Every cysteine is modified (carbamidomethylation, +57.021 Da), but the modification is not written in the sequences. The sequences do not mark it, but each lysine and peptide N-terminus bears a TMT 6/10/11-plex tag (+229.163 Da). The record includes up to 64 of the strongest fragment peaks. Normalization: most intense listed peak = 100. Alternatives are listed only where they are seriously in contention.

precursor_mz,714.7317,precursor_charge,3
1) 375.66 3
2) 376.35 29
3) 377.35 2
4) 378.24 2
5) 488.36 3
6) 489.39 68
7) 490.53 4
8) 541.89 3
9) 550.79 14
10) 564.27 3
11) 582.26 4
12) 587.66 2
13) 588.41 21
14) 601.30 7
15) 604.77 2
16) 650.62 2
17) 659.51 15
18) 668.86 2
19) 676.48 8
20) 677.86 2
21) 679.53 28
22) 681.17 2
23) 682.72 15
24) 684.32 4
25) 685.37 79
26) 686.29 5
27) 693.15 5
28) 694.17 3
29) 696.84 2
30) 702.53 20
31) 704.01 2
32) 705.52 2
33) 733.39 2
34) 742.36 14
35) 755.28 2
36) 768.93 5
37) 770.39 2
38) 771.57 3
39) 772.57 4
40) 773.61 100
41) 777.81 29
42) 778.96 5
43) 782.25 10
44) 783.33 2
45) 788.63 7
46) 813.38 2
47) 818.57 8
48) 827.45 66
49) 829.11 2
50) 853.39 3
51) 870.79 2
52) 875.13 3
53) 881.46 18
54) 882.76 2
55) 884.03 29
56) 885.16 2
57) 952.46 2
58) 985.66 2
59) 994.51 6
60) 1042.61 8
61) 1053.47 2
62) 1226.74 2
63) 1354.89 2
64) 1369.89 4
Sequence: SNGLTAPN(+0.98)GPSQEAVIK (strong)
Calculated monoisotopic mass: 2141.1734 Da
Explained intensity: 75%
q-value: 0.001
Source protein: Narbonolide/10-deoxymethynolide synthase PikA1 (PAPYR_8948, A0ABQ8U9J5)
Position in protein: 3104-3120
Measured neutral mass: 2141.173 Da
Order not shown by the fragments: S1-G3, P7-G9, P10-S11
Matched peaks: 376.35: y1 | 489.39: y2 | 588.41: y3 | 659.51: y4 | 788.63: y5 | 550.79: y8 2+ | 1369.89: y11 | 685.37: y11 2+ | 488.36: b3 | 601.30: b4 | 702.53: b5 | 773.61: b6 | 1042.61: b9 | 1226.74: b11 | 1354.89: b12 | 677.86: b12 2+ | 742.36: b13 2+ | 777.81: b14 2+ | 827.45: b15 2+ | 884.03: b16 2+ | 818.57: b15-H2O 2+ | 875.13: b16-H2O 2+ | 377.35: y1 M+1 | 490.53: y2 M+1

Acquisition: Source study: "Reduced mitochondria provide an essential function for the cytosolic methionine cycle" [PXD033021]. Organism(s): Paratrimastix pyriformis. The protein sample was treated with trypsin for digestion. Mass spectrometer: Orbitrap Fusion. Fragmentation method: CID. Fragment m/z values are accurate only to about 0.5.